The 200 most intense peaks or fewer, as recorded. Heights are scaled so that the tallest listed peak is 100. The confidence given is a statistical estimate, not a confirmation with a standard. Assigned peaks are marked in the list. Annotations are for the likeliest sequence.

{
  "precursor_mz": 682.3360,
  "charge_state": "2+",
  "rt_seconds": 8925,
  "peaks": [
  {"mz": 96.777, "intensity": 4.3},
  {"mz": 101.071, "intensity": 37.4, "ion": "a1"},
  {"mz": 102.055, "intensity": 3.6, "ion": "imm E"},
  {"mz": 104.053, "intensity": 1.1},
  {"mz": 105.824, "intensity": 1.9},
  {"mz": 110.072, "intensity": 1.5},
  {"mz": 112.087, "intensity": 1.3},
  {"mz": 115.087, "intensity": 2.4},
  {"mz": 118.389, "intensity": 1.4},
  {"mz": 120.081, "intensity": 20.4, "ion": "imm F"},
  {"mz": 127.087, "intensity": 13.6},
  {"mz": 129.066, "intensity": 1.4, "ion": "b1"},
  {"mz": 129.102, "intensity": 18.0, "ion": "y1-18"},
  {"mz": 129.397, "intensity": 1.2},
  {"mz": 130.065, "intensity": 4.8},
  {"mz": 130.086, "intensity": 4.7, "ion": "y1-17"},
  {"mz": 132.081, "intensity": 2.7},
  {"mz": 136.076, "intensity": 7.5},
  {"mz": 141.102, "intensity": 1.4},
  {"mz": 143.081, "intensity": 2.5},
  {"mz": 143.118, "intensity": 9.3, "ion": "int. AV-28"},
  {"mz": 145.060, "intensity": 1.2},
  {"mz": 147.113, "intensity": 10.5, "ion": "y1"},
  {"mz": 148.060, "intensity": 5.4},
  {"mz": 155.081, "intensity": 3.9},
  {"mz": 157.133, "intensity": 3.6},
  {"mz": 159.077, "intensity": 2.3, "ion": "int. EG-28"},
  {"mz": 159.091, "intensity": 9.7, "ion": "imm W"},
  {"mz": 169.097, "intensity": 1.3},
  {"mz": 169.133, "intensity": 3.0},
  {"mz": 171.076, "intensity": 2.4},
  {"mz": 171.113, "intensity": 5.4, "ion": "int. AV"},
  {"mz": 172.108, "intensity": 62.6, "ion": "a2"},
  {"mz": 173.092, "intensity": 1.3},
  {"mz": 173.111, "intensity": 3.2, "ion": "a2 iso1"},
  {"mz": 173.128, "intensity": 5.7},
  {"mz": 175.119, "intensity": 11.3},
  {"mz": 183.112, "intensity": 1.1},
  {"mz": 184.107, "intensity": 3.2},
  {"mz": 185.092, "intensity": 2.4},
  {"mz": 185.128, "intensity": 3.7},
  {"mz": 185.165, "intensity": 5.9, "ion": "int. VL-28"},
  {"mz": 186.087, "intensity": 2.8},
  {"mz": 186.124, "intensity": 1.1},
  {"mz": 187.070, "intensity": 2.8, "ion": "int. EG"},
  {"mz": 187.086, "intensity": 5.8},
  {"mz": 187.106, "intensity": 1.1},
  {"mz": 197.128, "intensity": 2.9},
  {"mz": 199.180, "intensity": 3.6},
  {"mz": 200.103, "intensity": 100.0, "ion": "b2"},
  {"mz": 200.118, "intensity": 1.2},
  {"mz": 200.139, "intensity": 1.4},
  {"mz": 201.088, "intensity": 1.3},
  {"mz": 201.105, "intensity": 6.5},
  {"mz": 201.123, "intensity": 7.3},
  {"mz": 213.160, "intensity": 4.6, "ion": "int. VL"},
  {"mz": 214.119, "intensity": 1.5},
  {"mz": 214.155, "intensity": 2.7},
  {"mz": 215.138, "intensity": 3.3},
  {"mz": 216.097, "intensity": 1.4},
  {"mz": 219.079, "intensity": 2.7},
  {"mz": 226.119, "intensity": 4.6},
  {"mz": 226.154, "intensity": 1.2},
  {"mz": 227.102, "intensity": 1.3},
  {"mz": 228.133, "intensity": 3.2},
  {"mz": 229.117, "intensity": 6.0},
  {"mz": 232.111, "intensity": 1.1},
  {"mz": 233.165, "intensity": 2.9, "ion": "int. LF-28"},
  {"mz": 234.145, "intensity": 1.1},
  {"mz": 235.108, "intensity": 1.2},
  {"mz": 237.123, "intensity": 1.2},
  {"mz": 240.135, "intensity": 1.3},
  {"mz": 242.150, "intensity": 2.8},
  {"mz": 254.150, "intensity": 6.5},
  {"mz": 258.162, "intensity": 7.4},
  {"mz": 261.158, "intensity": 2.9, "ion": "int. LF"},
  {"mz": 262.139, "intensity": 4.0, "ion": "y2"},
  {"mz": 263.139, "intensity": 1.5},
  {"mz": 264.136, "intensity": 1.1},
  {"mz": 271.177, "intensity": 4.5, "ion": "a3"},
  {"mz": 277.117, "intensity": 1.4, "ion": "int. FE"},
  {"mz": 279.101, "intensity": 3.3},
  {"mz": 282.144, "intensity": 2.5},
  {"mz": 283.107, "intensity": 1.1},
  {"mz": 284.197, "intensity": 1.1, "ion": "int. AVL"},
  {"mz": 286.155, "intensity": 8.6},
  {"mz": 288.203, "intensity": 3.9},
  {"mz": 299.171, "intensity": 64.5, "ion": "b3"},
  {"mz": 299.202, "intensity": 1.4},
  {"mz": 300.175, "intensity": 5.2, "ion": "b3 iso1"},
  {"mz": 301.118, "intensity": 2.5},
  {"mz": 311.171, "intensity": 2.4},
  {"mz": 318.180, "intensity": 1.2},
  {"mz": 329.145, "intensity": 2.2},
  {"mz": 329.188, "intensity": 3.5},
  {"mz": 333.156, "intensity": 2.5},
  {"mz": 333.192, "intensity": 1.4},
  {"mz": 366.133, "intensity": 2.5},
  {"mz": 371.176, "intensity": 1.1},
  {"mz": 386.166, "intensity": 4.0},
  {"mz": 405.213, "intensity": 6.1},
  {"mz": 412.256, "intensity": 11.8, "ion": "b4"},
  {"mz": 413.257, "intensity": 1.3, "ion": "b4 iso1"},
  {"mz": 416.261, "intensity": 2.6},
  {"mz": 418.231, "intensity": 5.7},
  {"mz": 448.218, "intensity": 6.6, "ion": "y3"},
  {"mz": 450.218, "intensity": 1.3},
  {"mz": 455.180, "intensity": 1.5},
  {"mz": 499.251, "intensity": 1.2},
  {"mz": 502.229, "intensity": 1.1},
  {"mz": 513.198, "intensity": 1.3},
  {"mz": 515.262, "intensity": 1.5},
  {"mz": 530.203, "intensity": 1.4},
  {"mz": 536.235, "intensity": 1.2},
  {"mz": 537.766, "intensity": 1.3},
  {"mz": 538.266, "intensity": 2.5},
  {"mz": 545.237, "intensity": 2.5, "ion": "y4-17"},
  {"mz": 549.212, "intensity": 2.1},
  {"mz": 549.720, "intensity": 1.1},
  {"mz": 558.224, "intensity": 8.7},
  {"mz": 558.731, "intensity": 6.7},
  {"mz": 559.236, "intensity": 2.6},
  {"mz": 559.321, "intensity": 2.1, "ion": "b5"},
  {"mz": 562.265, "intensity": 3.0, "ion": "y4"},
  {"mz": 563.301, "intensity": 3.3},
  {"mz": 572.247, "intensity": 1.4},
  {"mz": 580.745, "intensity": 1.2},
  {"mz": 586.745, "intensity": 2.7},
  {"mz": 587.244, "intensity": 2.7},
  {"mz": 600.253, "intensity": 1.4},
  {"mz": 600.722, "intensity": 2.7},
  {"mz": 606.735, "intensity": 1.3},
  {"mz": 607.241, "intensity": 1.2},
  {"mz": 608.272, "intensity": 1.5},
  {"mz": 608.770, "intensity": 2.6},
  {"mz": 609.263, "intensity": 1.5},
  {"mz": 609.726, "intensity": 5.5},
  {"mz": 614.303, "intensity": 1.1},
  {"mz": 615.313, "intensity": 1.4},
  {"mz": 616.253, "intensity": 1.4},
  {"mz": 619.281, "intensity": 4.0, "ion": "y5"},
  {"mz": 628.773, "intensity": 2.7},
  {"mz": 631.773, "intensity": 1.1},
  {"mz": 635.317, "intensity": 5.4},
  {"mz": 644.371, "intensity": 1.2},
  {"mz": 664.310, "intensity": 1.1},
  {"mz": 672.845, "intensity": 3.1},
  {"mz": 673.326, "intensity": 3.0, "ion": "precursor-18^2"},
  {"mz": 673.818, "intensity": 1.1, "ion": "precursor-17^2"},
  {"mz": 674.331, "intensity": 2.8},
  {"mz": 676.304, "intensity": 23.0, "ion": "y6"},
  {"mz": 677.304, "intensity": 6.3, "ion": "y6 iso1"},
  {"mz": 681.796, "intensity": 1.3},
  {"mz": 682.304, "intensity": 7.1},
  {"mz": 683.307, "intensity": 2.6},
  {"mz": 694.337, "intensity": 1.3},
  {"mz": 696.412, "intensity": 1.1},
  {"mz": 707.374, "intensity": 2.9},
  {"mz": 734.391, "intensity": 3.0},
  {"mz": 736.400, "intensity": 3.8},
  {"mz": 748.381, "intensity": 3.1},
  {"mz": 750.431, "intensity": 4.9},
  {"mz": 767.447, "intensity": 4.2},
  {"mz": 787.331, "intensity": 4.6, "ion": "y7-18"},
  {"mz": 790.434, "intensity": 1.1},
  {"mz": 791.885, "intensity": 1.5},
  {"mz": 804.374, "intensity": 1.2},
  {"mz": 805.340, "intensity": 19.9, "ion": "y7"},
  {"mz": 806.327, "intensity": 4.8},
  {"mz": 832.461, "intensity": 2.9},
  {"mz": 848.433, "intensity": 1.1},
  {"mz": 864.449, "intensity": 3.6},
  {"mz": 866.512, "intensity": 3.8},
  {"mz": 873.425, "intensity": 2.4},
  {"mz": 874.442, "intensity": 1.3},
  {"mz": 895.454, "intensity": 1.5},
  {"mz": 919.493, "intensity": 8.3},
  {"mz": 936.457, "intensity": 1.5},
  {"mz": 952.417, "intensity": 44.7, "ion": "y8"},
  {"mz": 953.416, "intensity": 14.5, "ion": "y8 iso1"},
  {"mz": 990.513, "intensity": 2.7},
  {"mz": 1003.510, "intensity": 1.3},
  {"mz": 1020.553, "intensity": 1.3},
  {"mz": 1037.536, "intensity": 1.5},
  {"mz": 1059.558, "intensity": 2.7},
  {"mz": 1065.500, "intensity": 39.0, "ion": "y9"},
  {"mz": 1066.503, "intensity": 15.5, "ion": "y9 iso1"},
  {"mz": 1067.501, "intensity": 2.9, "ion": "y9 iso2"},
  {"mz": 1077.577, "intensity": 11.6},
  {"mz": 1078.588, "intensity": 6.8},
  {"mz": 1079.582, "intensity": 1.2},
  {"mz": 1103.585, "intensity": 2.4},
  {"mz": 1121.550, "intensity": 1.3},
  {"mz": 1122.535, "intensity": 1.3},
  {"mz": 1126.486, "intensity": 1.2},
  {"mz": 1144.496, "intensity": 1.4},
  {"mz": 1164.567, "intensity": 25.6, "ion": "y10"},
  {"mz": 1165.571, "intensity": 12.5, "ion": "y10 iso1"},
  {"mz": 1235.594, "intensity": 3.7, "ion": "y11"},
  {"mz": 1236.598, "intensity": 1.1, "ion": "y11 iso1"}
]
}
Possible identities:
#1 (+57.02)-AAVLFEGGNWDK (highly likely)
Error: +0.5 ppm; Intensity explained: 59%; Cleavages seen: 11 of 11; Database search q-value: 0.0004

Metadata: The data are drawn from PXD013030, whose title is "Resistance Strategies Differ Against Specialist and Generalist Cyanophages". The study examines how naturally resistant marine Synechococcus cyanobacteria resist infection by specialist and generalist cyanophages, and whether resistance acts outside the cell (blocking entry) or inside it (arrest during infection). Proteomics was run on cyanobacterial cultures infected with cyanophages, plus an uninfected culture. Experimental condition: organism: Synechococcus; treatment: cyanophage infection. Cleaved with trypsin. Instrument: Q Exactive (fragmentation by HCD).